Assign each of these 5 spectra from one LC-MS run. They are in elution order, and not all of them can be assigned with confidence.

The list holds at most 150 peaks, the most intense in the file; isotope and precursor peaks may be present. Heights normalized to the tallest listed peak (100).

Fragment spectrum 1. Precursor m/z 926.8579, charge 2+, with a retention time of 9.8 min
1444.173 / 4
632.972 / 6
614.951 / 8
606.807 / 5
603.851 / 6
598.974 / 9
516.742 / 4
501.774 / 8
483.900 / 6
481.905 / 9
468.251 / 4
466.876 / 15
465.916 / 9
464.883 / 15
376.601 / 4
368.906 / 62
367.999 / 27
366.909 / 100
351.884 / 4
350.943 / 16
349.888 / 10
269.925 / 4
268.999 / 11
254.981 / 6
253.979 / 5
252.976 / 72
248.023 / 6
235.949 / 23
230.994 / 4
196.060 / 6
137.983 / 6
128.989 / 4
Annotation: -
Top candidate: none found

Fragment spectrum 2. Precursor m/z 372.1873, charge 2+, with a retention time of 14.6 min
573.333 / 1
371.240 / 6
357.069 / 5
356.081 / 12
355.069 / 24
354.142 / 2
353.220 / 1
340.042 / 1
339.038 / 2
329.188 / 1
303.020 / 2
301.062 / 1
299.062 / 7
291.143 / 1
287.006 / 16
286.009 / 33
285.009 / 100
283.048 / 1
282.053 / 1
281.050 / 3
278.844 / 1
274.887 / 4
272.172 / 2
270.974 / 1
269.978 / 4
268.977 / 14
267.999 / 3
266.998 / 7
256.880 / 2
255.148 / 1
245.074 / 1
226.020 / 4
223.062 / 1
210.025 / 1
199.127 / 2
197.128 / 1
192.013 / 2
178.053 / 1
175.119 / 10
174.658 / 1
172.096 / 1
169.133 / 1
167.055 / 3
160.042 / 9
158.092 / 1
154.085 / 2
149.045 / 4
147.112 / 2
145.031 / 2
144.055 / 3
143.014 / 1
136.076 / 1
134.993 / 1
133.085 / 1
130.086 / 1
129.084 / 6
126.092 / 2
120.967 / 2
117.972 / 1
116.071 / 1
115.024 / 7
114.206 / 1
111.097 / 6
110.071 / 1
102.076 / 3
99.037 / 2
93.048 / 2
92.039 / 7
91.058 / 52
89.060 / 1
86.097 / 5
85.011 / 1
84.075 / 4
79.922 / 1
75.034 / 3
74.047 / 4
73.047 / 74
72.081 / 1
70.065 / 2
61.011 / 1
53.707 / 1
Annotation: -
Top candidate: unassigned

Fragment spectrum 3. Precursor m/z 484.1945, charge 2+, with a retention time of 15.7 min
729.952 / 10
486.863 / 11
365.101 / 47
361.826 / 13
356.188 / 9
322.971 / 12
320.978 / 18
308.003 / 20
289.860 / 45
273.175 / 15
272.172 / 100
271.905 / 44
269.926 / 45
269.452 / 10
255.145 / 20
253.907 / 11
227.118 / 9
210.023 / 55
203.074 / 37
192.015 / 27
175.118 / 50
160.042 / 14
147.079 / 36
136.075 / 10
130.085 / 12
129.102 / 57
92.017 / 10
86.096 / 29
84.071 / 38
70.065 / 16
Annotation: -
Top candidate: unassigned

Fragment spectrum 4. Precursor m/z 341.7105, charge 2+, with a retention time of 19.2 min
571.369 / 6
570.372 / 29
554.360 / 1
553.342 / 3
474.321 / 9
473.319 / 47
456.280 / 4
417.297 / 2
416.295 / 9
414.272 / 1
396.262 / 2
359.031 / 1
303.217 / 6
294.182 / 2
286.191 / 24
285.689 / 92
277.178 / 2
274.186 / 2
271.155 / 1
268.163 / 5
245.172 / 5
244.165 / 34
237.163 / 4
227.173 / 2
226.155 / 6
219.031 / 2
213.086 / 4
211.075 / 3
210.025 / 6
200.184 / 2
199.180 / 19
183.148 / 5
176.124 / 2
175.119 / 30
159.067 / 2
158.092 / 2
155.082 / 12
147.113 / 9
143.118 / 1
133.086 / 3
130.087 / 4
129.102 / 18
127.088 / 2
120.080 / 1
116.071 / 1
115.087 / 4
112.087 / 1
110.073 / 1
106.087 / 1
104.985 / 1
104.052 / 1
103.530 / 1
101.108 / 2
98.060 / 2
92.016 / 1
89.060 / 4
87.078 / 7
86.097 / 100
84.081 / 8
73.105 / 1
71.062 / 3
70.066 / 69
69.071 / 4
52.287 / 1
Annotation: -
Top candidate: not identified

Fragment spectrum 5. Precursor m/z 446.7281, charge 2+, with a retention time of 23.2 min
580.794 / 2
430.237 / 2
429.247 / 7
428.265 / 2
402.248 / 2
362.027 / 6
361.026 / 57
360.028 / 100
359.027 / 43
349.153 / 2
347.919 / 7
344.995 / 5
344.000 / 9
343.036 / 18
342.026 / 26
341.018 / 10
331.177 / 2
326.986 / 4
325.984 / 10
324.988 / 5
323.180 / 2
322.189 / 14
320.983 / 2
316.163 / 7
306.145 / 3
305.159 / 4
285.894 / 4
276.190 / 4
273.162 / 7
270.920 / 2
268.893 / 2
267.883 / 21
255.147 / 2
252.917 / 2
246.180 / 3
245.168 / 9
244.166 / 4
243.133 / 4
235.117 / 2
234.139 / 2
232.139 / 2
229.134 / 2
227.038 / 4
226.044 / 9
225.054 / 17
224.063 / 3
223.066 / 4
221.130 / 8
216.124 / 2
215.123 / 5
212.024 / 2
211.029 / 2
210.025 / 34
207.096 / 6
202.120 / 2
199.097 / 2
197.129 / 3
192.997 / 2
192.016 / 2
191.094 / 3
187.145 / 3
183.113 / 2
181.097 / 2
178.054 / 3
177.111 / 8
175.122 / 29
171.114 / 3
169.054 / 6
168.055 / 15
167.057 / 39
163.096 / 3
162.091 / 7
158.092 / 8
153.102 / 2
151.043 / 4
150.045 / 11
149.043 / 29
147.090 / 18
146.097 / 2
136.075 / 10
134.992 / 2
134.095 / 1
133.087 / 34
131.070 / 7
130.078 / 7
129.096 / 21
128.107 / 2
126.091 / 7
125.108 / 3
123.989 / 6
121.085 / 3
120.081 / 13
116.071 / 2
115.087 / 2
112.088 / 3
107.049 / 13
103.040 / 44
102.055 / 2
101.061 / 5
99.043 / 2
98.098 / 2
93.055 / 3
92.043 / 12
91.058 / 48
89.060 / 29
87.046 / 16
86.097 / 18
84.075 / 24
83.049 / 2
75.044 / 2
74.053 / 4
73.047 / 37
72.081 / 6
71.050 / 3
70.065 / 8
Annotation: -
Top candidate: no confident match

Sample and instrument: The biological material was derived from Mus musculus. Digestion enzyme: trypsin. MS/MS acquired on Q Exactive HF.